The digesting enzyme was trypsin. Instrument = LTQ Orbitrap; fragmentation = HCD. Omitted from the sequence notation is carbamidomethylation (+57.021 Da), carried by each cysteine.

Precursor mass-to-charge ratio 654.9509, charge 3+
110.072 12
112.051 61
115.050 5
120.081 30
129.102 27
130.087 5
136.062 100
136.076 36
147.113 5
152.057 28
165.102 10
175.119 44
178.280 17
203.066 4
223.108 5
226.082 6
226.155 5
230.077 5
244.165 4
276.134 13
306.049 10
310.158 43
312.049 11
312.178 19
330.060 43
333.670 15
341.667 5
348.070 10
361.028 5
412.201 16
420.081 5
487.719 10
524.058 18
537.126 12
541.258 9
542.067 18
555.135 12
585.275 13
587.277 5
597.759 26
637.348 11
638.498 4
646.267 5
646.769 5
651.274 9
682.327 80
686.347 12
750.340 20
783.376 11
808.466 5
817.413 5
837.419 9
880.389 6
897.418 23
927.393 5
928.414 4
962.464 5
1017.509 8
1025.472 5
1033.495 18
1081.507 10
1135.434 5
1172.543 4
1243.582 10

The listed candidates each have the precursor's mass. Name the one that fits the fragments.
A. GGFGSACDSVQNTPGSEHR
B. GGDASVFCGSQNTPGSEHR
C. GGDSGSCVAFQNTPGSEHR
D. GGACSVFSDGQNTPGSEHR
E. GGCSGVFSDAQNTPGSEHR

C fits best. Matched b and y ions per candidate: 9 for A, 10 for B, 12 for C, 9 for D and 9 for E.

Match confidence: 0.99
Peaks accounted for: imm(H) 110.07 | b2 115.05 | imm(F) 120.08 | y1 175.12 | b3 230.08 | y2 312.18 | y6 2+ 341.67 | y5 585.28 | y6 682.33 | y7 783.38 | y8-NH3 880.39 | y8 897.42 | y9 1025.47 | y10 1172.54 | y11 1243.58